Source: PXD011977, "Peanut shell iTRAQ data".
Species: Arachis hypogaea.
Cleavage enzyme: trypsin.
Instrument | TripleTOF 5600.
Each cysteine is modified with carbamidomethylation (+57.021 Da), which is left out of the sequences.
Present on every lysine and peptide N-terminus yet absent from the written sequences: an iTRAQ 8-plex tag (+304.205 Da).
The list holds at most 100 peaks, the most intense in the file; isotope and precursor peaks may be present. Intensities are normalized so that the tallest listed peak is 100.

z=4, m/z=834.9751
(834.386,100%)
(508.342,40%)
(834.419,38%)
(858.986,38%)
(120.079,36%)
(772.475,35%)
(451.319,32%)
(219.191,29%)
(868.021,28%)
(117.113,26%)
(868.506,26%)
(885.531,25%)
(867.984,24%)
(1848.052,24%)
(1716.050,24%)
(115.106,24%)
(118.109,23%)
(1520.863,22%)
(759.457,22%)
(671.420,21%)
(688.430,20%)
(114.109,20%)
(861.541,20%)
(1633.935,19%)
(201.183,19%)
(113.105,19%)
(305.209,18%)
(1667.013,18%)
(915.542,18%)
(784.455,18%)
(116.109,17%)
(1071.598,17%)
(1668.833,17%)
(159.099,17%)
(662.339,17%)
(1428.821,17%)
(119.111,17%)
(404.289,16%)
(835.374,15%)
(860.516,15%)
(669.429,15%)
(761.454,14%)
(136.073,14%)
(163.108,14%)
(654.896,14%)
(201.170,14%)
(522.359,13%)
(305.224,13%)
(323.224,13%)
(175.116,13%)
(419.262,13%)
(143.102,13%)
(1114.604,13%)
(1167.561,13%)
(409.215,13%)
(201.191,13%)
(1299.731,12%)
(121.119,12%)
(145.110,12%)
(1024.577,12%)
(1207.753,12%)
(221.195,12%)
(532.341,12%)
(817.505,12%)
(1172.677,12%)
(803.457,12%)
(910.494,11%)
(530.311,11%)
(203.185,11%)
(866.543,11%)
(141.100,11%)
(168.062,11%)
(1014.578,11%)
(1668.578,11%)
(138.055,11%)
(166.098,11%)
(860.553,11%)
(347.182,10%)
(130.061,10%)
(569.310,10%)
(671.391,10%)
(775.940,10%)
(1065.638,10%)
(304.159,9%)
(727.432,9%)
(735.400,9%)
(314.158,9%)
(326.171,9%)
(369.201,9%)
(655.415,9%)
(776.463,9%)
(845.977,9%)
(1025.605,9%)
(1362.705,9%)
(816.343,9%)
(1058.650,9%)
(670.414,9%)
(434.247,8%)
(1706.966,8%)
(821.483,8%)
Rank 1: EKPMITPDITIMSVGTEITYGK
Est. probability: 99%
PTMs: only the fixed ones
Elemental formula: C128[13C]21H250N33[15N]3O44S2
Intensity explained: 33%
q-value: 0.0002
Measured neutral mass: 3335.871 Da
Annotated peaks:
  113.11 reporter
  114.11 reporter
  115.11 reporter
  116.11 reporter
  117.11 reporter
  118.11 reporter
  119.11 reporter
  121.12 reporter
  136.07 imm Y
  305.21 tag ion
  326.17 internal PDI
  434.25 b_1
  451.32 y_1
  508.34 y_2
  654.90 b_6 2+
  671.39 y_3
  858.99 b_10-H2O 2+
  866.54 b_2
  867.98 b_10 2+
  868.51 y_5-NH3
  885.53 y_5
  915.54 b_11-H2O 2+
  1014.58 y_6
  1024.58 b_13-H2O 2+
  1207.75 b_5
  1520.86 b_8
  1633.94 b_9
  1848.05 b_11